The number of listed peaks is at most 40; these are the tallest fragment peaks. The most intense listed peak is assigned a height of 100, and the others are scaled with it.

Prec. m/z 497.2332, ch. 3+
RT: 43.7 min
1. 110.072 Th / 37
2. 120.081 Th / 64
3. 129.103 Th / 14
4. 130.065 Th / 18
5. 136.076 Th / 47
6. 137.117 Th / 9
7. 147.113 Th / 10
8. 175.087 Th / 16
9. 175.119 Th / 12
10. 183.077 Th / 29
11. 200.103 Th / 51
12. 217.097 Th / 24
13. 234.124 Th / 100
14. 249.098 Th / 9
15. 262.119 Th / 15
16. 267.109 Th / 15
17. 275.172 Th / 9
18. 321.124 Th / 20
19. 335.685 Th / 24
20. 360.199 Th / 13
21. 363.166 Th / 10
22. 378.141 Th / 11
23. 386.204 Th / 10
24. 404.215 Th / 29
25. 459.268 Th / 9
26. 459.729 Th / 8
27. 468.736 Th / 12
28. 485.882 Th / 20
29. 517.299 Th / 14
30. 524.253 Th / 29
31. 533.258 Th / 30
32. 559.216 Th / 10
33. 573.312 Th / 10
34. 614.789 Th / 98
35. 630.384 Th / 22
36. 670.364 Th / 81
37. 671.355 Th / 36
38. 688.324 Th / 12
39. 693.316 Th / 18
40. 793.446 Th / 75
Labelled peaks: 234.124 -> a2, 614.789 -> y10++, 670.364 -> y6, 120.081 -> imm F, 136.076 -> imm Y, 110.072 -> imm H, 533.258 -> y9++, 524.253 -> y9-H2O++, 404.215 -> y7++, 335.685 -> y6++, 267.109 -> int(EH), 262.119 -> b2, 360.199 -> y3, 468.736 -> y8++, 175.119 -> y1, 688.324 -> y11++, 559.216 -> int(YQ(deam)EH), 573.312 -> y5, 459.268 -> y4, 249.098 -> int(EH-H2O), 459.729 -> y8-H2O++
Top candidate: NFYQ(deam)EHPNVANR - very strong, 99%
PTMs: deamidation on Q4; Chemical formula: C65H92N20O21; Monoisotopic mass: 1488.6746 Da; Error: +2.1 ppm; Matched intensity: 62%; Cleavages seen: 10 of 11; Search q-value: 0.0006; Source protein: ATP-dependent RNA helicase p62 (Rm62, P19109); Protein positions: 245-256; Protein's organism: Drosophila melanogaster; Residues the ladder does not order: A10-N11

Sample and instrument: Sample organism: Drosophila melanogaster. Digested with trypsin. Note that the data were acquired on Q Exactive Plus with HCD fragmentation.